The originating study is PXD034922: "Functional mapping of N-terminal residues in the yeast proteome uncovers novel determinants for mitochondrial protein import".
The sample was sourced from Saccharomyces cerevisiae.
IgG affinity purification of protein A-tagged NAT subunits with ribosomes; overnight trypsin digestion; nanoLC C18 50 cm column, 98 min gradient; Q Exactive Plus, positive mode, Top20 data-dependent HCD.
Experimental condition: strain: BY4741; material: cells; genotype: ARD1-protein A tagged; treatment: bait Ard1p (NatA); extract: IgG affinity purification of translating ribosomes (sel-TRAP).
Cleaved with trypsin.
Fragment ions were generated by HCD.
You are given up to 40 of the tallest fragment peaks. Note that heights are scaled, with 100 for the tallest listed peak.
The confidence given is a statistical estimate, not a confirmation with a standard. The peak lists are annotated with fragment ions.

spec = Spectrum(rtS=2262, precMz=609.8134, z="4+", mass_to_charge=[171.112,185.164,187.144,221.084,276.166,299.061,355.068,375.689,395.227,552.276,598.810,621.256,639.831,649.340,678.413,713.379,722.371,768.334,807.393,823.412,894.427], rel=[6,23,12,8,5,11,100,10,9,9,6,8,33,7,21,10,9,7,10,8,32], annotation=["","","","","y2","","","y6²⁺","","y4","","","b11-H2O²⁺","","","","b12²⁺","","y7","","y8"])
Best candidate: IQRPLHEGTYTFVSGPTFETR
Confidence: probable
Formula: C110H166N30O33
Theoretical neutral mass: 2435.2234 Da
Precursor error: +0.5 ppm
Matched intensity: 31%
Cleavages seen: 6 of 20
Protein's organism: Saccharomyces cerevisiae
Measured neutral mass: 2435.224 Da